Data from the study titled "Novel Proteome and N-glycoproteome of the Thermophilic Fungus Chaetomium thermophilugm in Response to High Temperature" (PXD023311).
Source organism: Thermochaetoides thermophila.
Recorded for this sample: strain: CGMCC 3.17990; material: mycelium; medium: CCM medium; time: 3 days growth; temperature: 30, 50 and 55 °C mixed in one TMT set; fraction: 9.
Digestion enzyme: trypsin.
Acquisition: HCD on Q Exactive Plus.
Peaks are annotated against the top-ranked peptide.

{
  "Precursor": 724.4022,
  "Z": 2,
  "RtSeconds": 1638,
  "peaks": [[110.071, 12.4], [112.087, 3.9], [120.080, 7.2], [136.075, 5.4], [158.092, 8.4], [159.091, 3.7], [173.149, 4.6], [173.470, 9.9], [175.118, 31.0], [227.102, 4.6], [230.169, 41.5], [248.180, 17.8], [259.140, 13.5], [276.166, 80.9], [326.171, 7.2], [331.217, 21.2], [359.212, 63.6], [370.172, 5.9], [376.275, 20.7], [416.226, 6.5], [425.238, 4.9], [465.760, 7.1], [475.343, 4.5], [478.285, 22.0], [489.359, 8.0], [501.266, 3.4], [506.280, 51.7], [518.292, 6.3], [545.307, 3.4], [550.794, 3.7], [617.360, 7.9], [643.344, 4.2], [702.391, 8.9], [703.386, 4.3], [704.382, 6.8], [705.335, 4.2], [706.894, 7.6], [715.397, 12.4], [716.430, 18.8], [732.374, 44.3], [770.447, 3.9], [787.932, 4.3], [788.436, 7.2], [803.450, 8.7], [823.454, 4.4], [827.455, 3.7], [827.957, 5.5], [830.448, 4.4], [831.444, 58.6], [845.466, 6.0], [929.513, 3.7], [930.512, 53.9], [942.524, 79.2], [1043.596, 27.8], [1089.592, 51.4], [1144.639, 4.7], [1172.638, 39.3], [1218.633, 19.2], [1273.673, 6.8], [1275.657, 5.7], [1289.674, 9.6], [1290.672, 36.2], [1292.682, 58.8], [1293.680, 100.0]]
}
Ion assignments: y1 at 175.118, y2 at 276.166, y4 at 518.292, y5 at 617.360, y6 at 716.430, y7 at 845.466, y8 at 942.524, y9 at 1089.592, b1 at 359.212, b2 at 506.280, b4 at 732.374, b5 at 831.444, b6 at 930.512, b7 at 1043.596, b8 at 1172.638, y1-NH3 at 158.092, y2-NH3 at 259.140, y4-NH3 at 501.266, y7-H2O at 827.455, a1 at 331.217, a2 at 478.285, a4 at 704.382, a5 at 803.450, a8 at 1144.639, parent-H2O++ at 715.397, PE internal at 227.102, PEV internal at 326.171, PEVV internal at 425.238, imm R-NH3 at 112.087, imm F at 120.080, whole tag at 230.169
Proposed peptides:
- [+229.1629]-EFPEVVLETR (high, 99%)
Calculated monoisotopic mass: 1446.7921 Da | Error: -1.6 ppm | Order taken from the database: none